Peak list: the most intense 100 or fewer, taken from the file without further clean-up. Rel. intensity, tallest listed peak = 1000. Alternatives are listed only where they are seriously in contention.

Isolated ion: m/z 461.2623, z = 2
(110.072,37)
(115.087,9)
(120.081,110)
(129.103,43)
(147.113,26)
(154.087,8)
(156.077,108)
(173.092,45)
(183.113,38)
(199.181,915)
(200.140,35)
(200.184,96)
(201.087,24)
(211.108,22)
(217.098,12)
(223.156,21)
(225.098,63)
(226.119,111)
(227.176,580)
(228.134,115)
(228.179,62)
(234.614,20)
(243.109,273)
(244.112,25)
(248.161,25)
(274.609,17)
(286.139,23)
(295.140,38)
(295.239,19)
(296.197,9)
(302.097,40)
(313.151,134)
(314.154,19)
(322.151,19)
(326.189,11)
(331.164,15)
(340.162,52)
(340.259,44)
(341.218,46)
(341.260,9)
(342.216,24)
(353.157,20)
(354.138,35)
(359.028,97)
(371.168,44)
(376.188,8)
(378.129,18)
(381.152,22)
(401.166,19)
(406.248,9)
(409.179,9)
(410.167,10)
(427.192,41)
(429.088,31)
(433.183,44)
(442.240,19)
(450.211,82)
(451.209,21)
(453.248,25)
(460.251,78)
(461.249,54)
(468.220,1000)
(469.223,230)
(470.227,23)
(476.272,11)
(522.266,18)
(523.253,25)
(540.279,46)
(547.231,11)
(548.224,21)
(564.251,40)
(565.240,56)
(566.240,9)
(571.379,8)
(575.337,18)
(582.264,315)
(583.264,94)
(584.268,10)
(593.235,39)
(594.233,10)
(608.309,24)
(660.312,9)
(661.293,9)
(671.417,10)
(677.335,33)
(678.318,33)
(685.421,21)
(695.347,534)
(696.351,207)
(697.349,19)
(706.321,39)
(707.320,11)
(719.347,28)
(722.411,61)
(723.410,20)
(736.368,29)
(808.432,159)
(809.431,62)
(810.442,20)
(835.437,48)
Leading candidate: ILLNPQSH
Match probability: 0.99
Share of listed intensity explained: 79% | Cleavages seen: 7 of 7 | Source protein: Ceramide kinase-like protein (CERKL, Q49MI3) | Position in protein: 171-178 | Organism: Homo sapiens | Order not fixed by the main ion series: none
Ions assigned: 110.07 imm. H, 156.08 y1, 199.18 a2, 200.14 int LN-28, 200.18 a2 M+1, 225.10 y2-18, 226.12 int PQ, 227.18 b2, 228.13 int LN, 228.18 b2 M+1, 234.61 y4^2, 243.11 y2, 244.11 y2 M+1, 295.14 int PQS-18, 313.15 int PQS, 314.15 int PQS M+1, 340.16 int NPQ, 340.26 b3, 341.22 int LLN, 341.26 b3 M+1, 353.16 y3-18, 354.14 y3-17, 371.17 y3, 427.19 int NPQS, 450.21 y4-18, 453.25 int LNPQ, 468.22 y4, 469.22 y4 M+1, 470.23 y4 M+2, 564.25 y5-18, 565.24 y5-17, 566.24 y5-17 M+1, 582.26 y5, 583.26 y5 M+1, 584.27 y5 M+2, 677.34 y6-18, 678.32 y6-17, 695.35 y6, 696.35 y6 M+1, 697.35 y6 M+2, 808.43 y7, 809.43 y7 M+1

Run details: The sample derives from Homo sapiens. Frag. method: HCD.